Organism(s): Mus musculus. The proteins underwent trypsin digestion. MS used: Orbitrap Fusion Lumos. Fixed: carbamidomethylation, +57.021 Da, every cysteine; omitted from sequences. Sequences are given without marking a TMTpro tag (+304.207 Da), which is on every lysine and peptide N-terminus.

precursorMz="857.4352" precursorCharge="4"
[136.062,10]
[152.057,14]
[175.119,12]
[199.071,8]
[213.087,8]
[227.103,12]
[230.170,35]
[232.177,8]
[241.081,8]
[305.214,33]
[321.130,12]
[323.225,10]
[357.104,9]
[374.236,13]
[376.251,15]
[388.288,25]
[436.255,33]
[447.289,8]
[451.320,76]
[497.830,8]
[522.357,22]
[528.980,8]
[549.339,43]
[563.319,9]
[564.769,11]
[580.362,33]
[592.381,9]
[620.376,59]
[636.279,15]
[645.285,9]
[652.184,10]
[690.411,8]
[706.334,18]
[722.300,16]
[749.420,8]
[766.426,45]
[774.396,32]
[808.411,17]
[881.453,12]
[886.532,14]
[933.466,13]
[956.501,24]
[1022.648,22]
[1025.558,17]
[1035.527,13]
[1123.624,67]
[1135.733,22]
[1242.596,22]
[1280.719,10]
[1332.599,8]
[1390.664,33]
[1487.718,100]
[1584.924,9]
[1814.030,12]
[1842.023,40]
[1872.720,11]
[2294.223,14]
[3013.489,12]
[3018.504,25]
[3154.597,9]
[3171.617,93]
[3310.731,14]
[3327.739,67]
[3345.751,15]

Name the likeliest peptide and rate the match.
AADPDLS(+79.97)PVKQEPPGPEEDGEEK (confident)

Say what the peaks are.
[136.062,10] unknown
[152.057,14] unknown
[175.119,12] unknown
[199.071,8] unknown
[213.087,8] unknown
[227.103,12] unknown
[230.170,35] unknown
[232.177,8] unknown
[241.081,8] unknown
[305.214,33] cleaved tag
[321.130,12] unknown
[323.225,10] unknown
[357.104,9] unknown
[374.236,13] unknown
[376.251,15] b1
[388.288,25] unknown
[436.255,33] unknown
[447.289,8] b2
[451.320,76] y1
[497.830,8] unknown
[522.357,22] unknown
[528.980,8] unknown
[549.339,43] unknown
[563.319,9] unknown
[564.769,11] unknown
[580.362,33] y2
[592.381,9] unknown
[620.376,59] unknown
[636.279,15] unknown
[645.285,9] unknown
[652.184,10] unknown
[690.411,8] int. KQE
[706.334,18] unknown
[722.300,16] unknown
[749.420,8] unknown
[766.426,45] y4
[774.396,32] b5
[808.411,17] unknown
[881.453,12] y5
[886.532,14] int. PVKQE
[933.466,13] unknown
[956.501,24] b7-H3PO4
[1022.648,22] unknown
[1025.558,17] unknown
[1035.527,13] unknown
[1123.624,67] unknown
[1135.733,22] unknown
[1242.596,22] unknown
[1280.719,10] unknown
[1332.599,8] unknown
[1390.664,33] y10
[1487.718,100] y11
[1584.924,9] b10-H3PO4
[1814.030,12] unknown
[1842.023,40] b12-H3PO4
[1872.720,11] unknown
[2294.223,14] unknown
[3013.489,12] unknown
[3018.504,25] unknown
[3154.597,9] unknown
[3171.617,93] unknown
[3310.731,14] unknown
[3327.739,67] unknown
[3345.751,15] unknown

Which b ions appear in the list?
b1, b2 and b5.